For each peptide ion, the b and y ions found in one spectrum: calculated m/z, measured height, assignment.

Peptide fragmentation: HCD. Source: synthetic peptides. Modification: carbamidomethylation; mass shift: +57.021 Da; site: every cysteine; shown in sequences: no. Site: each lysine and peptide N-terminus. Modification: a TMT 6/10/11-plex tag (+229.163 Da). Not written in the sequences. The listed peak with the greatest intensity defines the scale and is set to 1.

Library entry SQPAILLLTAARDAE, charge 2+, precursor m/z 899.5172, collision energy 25
[317.202, 0.23] [b1]
[445.261, 1.00] [b2]
[490.226, 0.03] [y4]
[561.263, 0.03] [y5]
[613.351, 0.10] [b4]
[632.300, 0.05] [y6]
[726.435, 0.22] [b5]
[732.959, 0.26] [b12²⁺]
[733.348, 0.12] [y7]
[790.472, 0.96] [b13²⁺]
[825.991, 0.40] [b14²⁺]
[839.519, 0.15] [b6]
[846.432, 0.14] [y8]
[952.603, 0.14] [b7]
[959.516, 0.10] [y9]
[1065.687, 0.10] [b8]
[1072.600, 0.13] [y10]
[1166.735, 0.04] [b9]
[1185.684, 0.04] [y11]
[1353.774, 0.34] [y13]
[1481.832, 0.04] [y14]

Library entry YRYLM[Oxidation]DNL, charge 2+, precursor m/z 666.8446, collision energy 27
[246.145, 0.03] [y2]
[361.172, 0.02] [y3]
[393.234, 0.02] [b1]
[413.245, 0.02] [b4²⁺]
[486.762, 0.05] [b5²⁺]
[508.207, 0.01] [y4]
[544.276, 1.00] [b6²⁺]
[549.335, 0.02] [b2]
[601.297, 0.25] [b7²⁺]
[712.398, 0.01] [b3]
[972.517, 0.02] [b5]

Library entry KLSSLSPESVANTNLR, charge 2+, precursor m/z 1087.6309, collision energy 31
[175.119, 0.47] [y1]
[288.203, 0.11] [y2]
[402.246, 0.11] [y3]
[503.294, 0.11] [y4]
[587.428, 1.00] [b1]
[617.337, 0.07] [y5]
[650.897, 0.08] [b8²⁺]
[688.374, 0.20] [y6]
[694.414, 0.11] [b9²⁺]
[700.512, 0.44] [b2]
[743.948, 0.08] [b10²⁺]
[779.466, 0.14] [b11²⁺]
[836.488, 0.05] [b12²⁺]
[874.474, 0.40] [y8]
[887.012, 0.10] [b13²⁺]
[944.033, 0.10] [b14²⁺]
[987.660, 0.42] [b5]
[1000.575, 0.21] [b15²⁺]
[1003.517, 0.05] [y9]
[1074.692, 0.65] [b6]
[1100.569, 0.56] [y10]
[1187.601, 0.52] [y11]
[1300.788, 0.37] [b8]
[1474.750, 0.39] [y14]
[1486.888, 0.10] [b10]
[1557.925, 0.07] [b11]
[1587.834, 0.35] [y15]

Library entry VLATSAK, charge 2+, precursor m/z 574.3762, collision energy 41
[329.239, 1.00] [b1]
[376.276, 0.82] [y1]
[442.323, 0.53] [b2]
[447.313, 0.40] [y2]
[513.360, 0.24] [b3]
[534.345, 0.25] [y3]
[614.407, 0.16] [b4]
[635.393, 0.48] [y4]
[701.440, 0.16] [b5]
[706.430, 0.52] [y5]
[772.477, 0.14] [b6]
[819.514, 0.76] [y6]

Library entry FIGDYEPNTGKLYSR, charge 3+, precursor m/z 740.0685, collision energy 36
[175.119, 0.19] [y1]
[262.151, 0.03] [y2]
[377.239, 0.35] [b1]
[425.214, 0.06] [y3]
[476.793, 0.06] [y6²⁺]
[490.323, 0.19] [b2]
[527.316, 0.06] [y7²⁺]
[538.298, 0.06] [y4]
[547.344, 0.06] [b3]
[632.864, 1.00] [y9²⁺]
[662.371, 0.84] [b4]
[697.385, 0.06] [y10²⁺]
[778.917, 0.48] [y11²⁺]
[825.434, 0.26] [b5]
[836.431, 0.03] [y12²⁺]
[840.953, 0.06] [b11²⁺]
[864.941, 0.16] [y13²⁺]
[897.496, 0.06] [b12²⁺]
[921.483, 0.23] [y14²⁺]
[952.578, 0.10] [y6]
[954.477, 0.58] [b6]
[1022.543, 0.16] [b14²⁺]
[1053.625, 0.06] [y7]
[1167.668, 0.03] [y8]
[1264.721, 0.32] [y9]
[1393.764, 0.03] [y10]

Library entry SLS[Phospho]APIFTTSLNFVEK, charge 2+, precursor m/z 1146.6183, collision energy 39
[317.202, 0.66] [b1]
[376.276, 1.00] [y1]
[430.286, 0.47] [b2]
[505.318, 0.64] [y2]
[604.387, 0.37] [y3]
[668.322, 0.03] [b4]
[751.455, 0.28] [y4]
[848.480, 0.05] [y13²⁺]
[865.498, 0.35] [y5]
[878.459, 0.08] [b6]
[978.582, 0.11] [y6]
[1065.614, 0.24] [y7]
[1166.662, 0.16] [y8]
[1267.710, 0.17] [y9]
[1414.778, 0.12] [y10]
[1624.915, 0.14] [y12]

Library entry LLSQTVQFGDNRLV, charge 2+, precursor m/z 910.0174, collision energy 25
[343.254, 0.31] [b1]
[387.271, 0.03] [y3]
[456.338, 0.26] [b2]
[501.314, 1.00] [y4]
[543.370, 0.10] [b3]
[671.429, 0.08] [b4]
[673.363, 0.08] [y6]
[772.477, 0.09] [b5]
[794.936, 0.22] [b12²⁺]
[820.431, 0.11] [y7]
[851.478, 0.33] [b13²⁺]
[871.545, 0.17] [b6]
[948.490, 0.11] [y8]
[999.604, 0.12] [b7]
[1047.558, 0.05] [y9]
[1146.672, 0.07] [b8]
[1148.606, 0.06] [y10]
[1276.664, 0.04] [y11]
[1318.720, 0.31] [b10]
[1363.696, 0.10] [y12]
[1476.781, 0.09] [y13]

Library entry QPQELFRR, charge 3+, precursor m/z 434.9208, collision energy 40
[120.081, 0.20] [immonium F]
[166.114, 0.01] [y2²⁺]
[175.119, 0.61] [y1]
[239.648, 0.02] [y3²⁺]
[296.190, 0.14] [y4²⁺]
[358.229, 1.00] [b1]
[360.711, 0.01] [y5²⁺]
[424.741, 0.03] [y6²⁺]
[455.282, 0.05] [b2]
[473.267, 0.25] [y7²⁺]
[478.288, 0.04] [y3]
[583.340, 0.11] [b3]
[591.373, 0.03] [y4]
[712.383, 0.09] [b4]
[720.415, 0.02] [y5]
[825.467, 0.02] [b5]
[848.474, 0.02] [y6]
[945.526, 0.04] [y7]

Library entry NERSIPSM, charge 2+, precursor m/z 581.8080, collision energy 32
[150.058, 0.07] [y1]
[237.090, 0.18] [y2]
[334.143, 1.00] [y3]
[344.213, 0.07] [b1]
[358.698, 0.40] [b4²⁺]
[415.240, 0.40] [b5²⁺]
[447.227, 0.05] [y4]
[463.766, 0.25] [b6²⁺]
[473.256, 0.15] [b2]
[507.283, 0.52] [b7²⁺]
[629.357, 0.05] [b3]
[690.360, 0.15] [y6]
[716.389, 0.12] [b4]
[819.403, 0.08] [y7]
[829.473, 0.36] [b5]

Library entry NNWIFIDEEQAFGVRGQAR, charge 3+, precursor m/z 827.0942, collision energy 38
[175.119, 0.49] [y1]
[246.156, 0.07] [y2]
[343.706, 0.02] [y6²⁺]
[344.213, 0.30] [b1]
[372.217, 0.07] [y7²⁺]
[374.215, 0.03] [y3]
[431.236, 0.28] [y4]
[445.751, 0.07] [y8²⁺]
[458.256, 0.40] [b2]
[481.270, 0.08] [y9²⁺]
[545.299, 0.43] [y10²⁺]
[587.337, 0.05] [y5]
[609.821, 0.28] [y11²⁺]
[644.335, 0.69] [b3]
[674.342, 1.00] [y12²⁺]
[731.855, 0.10] [y13²⁺]
[743.427, 0.05] [y7]
[757.419, 0.72] [b4]
[788.397, 0.10] [y14²⁺]
[861.932, 0.25] [y15²⁺]
[904.488, 0.39] [b5]
[918.474, 0.16] [y16²⁺]
[961.533, 0.02] [y9]
[1011.513, 0.09] [y17²⁺]
[1017.572, 0.14] [b6]
[1068.535, 0.09] [y18²⁺]
[1089.591, 0.03] [y10]
[1117.563, 0.07] [b17²⁺]
[1132.599, 0.20] [b7]
[1153.082, 0.11] [b18²⁺]
[1261.641, 0.05] [b8]
[1347.676, 0.03] [y12]
[1390.684, 0.03] [b9]

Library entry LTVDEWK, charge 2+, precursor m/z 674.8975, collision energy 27
[343.254, 1.00] [b1]
[376.276, 0.46] [y1]
[444.302, 0.37] [b2]
[543.370, 0.26] [b3]
[562.355, 0.52] [y2]
[658.397, 0.91] [b4]
[691.398, 0.81] [y3]
[787.440, 0.26] [b5]
[806.425, 0.23] [y4]
[905.493, 0.12] [y5]
[973.519, 0.07] [b6]
[1006.541, 0.33] [y6]

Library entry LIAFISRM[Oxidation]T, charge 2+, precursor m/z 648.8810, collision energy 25
[267.101, 0.26] [y2]
[343.254, 1.00] [b1]
[456.338, 0.61] [b2]
[510.234, 0.10] [y4]
[515.834, 0.86] [b7²⁺]
[527.375, 0.31] [b3]
[589.352, 0.73] [b8²⁺]
[623.318, 0.18] [y5]
[674.444, 0.27] [b4]
[770.387, 0.22] [y6]
[787.528, 0.27] [b5]
[841.424, 0.37] [y7]
[874.560, 0.12] [b6]
[954.508, 0.38] [y8]